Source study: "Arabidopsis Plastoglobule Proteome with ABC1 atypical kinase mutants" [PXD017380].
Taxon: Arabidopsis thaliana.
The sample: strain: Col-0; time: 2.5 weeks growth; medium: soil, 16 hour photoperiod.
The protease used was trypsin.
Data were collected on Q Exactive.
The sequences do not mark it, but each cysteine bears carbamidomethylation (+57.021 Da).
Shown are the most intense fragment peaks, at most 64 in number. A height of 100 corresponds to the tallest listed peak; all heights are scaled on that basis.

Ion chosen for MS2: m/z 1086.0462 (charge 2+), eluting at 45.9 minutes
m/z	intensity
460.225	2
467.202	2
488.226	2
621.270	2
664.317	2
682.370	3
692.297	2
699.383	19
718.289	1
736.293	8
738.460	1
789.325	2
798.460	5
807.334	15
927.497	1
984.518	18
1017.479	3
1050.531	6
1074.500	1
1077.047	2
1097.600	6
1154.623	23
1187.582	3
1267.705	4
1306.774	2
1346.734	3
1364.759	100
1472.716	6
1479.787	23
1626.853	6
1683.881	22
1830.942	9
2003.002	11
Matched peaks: 699.383 = y6, 798.460 = y7, 927.497 = y8, 984.518 = y9, 1097.600 = y10, 1154.623 = y11, 1267.705 = y12, 1364.759 = y13, 1479.787 = y14, 1626.853 = y15, 1683.881 = y16, 1830.942 = y17, 2003.002 = y19, 1050.531 = y20^2, 807.334 = b8, 1017.479 = b10, 1074.500 = b11, 1187.582 = b12, 1472.716 = b15, 789.325 = b8-H2O, 1077.047 = prec-H2O^2, 621.270 = internal-PGDFGF
Suggested sequence: APGDFGFDPLGLGEVPANLER
Confidence: 99%
PTMs: none
Calculated mass: 2170.0695 Da
Share of listed intensity explained: 91%
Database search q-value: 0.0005
Protein's organism: Arabidopsis thaliana
Measured neutral mass: 2170.078 Da
Peptide ends: one end was not made by the enzyme
Stretches of unproven order: G3-D4, P16-R21